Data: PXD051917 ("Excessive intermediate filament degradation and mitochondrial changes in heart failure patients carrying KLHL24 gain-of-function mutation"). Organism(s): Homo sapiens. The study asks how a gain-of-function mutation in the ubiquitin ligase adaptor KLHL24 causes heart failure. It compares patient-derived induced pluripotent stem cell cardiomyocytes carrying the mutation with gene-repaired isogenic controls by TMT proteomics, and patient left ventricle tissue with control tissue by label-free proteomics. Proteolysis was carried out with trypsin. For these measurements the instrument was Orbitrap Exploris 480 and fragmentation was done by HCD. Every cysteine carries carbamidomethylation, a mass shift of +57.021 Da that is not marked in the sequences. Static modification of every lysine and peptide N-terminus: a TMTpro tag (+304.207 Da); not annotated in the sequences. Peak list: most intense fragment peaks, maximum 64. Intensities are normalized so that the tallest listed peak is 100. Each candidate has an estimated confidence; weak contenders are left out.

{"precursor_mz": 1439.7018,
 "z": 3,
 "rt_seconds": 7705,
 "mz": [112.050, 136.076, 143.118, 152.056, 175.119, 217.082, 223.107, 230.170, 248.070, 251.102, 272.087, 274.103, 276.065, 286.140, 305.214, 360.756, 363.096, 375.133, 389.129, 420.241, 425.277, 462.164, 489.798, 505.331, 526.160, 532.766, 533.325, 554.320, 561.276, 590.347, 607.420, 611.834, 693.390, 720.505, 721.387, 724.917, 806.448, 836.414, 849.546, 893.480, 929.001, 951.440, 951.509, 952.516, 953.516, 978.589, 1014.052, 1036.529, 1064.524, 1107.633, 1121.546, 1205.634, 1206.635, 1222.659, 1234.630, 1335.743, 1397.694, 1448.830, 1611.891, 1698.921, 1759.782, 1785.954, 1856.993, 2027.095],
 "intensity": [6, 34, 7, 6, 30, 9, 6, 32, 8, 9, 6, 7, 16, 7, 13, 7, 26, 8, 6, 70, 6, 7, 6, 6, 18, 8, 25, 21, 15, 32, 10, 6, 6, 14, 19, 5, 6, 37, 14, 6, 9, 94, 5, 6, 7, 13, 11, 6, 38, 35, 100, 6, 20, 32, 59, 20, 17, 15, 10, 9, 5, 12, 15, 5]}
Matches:
1. DLGMDDLGIYSCDVTDTDGIASSYLIDEEELKR | 0.99
Modified residues: only the fixed ones
Calculated mass: 4316.0849 Da
Intensity explained: 91%
Bond coverage: 25 of 32
From protein: Myomesin-1 (MYOM1, P52179)
Protein positions: 1199-1231
Measured neutral mass: 4316.084 Da
Residues the ladder does not order: S11-D13, V14-D18, G19-I20
Matched peaks:
175.12  y1
607.42  y2
720.51  y3
360.76  y3^2+
849.55  y4
425.28  y4^2+
978.59  y5
489.80  y5^2+
1107.63  y6
554.32  y6^2+
1222.66  y7
611.83  y7^2+
1335.74  y8
1448.83  y9
724.92  y9^2+
1611.89  y10
806.45  y10^2+
1698.92  y11
1785.95  y12
893.48  y12^2+
1856.99  y13
929.00  y13^2+
2027.10  y15
1014.05  y15^2+
420.24  b1
533.33  b2
590.35  b3
721.39  b4
836.41  b5
951.44  b6
1064.52  b7
1121.55  b8
1234.63  b9
1397.69  b10
1759.78  b13
1205.63  y7-17
505.33  a2
693.39  a4
1036.53  a7
1206.64  a9
217.08  internal TD
223.11  internal YS-28
248.07  internal SC
251.10  internal YS
274.10  internal TDG
276.07  internal CD
286.14  internal DLG
363.10  internal SCD
375.13  internal CDV
389.13  internal DTDG
462.16  internal SCDV
526.16  internal YSCD
136.08  immonium Y
305.21  tag ion